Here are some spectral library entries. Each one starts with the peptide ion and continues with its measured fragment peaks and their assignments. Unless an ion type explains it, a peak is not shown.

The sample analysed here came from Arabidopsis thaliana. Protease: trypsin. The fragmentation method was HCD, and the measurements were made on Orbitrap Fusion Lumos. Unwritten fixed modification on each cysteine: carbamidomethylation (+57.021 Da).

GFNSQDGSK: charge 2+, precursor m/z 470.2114
120.081/52 [imm. F]
129.102/6 [y_1-H2O]
130.086/2 [y_1-NH3]
147.113/4 [y_1]
177.102/100 [a_2]
198.088/2 [internal-SQ-H2O]
202.082/3 [internal-NS]
205.097/12 [b_2]
216.097/2 [internal-SQ]
234.145/5 [y_2]
262.119/2 [internal-FN]
291.167/18 [y_3]
330.141/2 [internal-NSQ]
359.161/2 [y_7-H2O^2]
359.658/2 [y_7-NH3^2]
388.186/1 [y_4-H2O]
406.193/14 [y_4]
461.210/2 [parent-H2O^2]
516.242/2 [y_5-H2O]
517.228/7 [y_5-NH3]
534.252/6 [y_5]
603.276/2 [y_6-H2O]
604.261/2 [y_6-NH3]
621.285/29 [y_6]
717.314/6 [y_7-H2O]
718.302/29 [y_7-NH3]
735.326/49 [y_7]
ID confidence: 99%

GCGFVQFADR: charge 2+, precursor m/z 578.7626
120.081/13 [imm. F]
175.119/23 [y_1]
190.064/11 [a_2]
218.059/25 [b_2]
275.081/27 [b_3]
290.145/5 [y_2]
334.141/5 [internal-FAD]
361.185/12 [y_3]
365.127/6 [internal-CGF]
508.254/30 [y_4]
619.288/12 [y_5-NH3]
636.312/51 [y_5]
735.380/57 [y_6]
882.454/23 [y_7]
939.471/100 [y_8]
ID confidence: 99%

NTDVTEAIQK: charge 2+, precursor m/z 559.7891
129.102/30 [y_1-H2O]
130.086/18 [y_1-NH3]
147.113/34 [y_1]
173.128/17 [internal-VT-CO]
185.128/9 [internal-AI]
188.103/55 [a_2]
189.087/9 [internal-TD-CO]
198.087/12 [b_2-H2O]
201.123/18 [internal-VT]
216.098/78 [b_2]
217.081/12 [internal-TD]
231.098/14 [internal-TE]
258.145/21 [y_2-NH3]
275.172/26 [y_2]
302.135/17 [internal-TEA]
313.116/11 [b_3-H2O]
314.100/21 [b_3-NH3]
331.125/21 [b_3]
388.257/13 [y_3]
401.205/12 [internal-VTEA]
417.202/10 [internal-TDVT]
459.294/29 [y_4]
588.337/24 [y_5]
689.385/100 [y_6]
788.453/39 [y_7]
903.483/75 [y_8]
ID confidence: 99%

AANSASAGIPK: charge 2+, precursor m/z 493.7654
115.086/32 [a_2]
129.102/26 [y_1-H2O]
130.086/9 [y_1-NH3]
143.081/31 [b_2]
147.113/26 [y_1]
226.155/16 [y_2-H2O]
244.166/100 [y_2]
485.311/19 [y_5]
572.343/41 [y_6]
643.381/29 [y_7]
730.411/28 [y_8]
822.402/17 [b_10-H2O]
827.423/14 [y_9-NH3]
844.455/28 [y_9]
ID confidence: 99%